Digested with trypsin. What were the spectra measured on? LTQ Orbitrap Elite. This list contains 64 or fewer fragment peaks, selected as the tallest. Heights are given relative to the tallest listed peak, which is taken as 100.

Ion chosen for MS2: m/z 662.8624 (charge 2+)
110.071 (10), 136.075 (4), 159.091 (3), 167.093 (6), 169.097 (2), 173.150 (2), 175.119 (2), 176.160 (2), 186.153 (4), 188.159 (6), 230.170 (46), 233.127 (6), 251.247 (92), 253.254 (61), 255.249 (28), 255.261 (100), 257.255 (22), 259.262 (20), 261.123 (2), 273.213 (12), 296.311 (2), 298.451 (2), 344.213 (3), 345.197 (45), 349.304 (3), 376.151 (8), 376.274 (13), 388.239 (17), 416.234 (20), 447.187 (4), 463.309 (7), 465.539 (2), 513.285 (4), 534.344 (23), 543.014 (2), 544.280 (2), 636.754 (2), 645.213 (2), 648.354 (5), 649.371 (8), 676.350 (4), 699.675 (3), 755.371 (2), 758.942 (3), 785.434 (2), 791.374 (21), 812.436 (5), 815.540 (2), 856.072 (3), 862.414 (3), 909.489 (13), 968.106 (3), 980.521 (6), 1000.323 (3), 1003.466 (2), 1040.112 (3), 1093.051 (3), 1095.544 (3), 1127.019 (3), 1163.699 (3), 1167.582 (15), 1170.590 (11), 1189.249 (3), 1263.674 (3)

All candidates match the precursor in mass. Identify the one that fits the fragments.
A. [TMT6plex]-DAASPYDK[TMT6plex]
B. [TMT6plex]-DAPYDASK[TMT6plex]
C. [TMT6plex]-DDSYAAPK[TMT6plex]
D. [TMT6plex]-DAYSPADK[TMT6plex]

Result: B, [TMT6plex]-DAPYDASK[TMT6plex].

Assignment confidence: almost certain, 99%
Peaks accounted for:
y1: 376.27
y2: 463.31
y3: 534.34
y4: 649.37
y5: 812.44
y6: 909.49
y7: 980.52
b1: 345.20
b2: 416.23
b3: 513.29
b4: 676.35
b5: 791.37
b6: 862.41
a2: 388.24
a4: 648.35
int. PYD: 376.15
int. APYD: 447.19
immonium Y: 136.08
whole tag: 230.17